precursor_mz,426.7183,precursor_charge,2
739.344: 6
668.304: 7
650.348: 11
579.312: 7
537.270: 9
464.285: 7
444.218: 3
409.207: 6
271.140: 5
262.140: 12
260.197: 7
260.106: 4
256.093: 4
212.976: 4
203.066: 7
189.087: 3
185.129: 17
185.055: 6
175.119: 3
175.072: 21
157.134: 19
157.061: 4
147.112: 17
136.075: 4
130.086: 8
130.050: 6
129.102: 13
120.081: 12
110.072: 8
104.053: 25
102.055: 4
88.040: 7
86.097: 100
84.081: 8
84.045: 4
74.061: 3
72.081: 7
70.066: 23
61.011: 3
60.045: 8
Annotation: 84.081 K-NH3 immonium, 86.097 L/I immonium, 88.040 D immonium, 104.053 M immonium, 120.081 F immonium, 129.102 y1-H2O, 130.086 y1-NH3, 147.112 y1, 157.134 a2, 185.129 b2, 260.106 AMG internal, 262.140 y2, 409.207 y3, 537.270 y5, 668.304 y6, 739.344 y7
Best match: IAMGAFDK (99%)
Modifications: none
Calculated monoisotopic mass: 851.4211 Da
Mass error: +1.1 ppm
Share of listed intensity explained: 62%
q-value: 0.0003
Protein match: Medium-chain specific acyl-CoA dehydrogenase, mitochondrial (ACADM, Q3SZB4)
Taxon: Bos taurus
Measured neutral mass: 851.422 Da

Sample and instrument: Sample species: Bos taurus. Protease for the digest: trypsin. Which instrument? Q Exactive HF.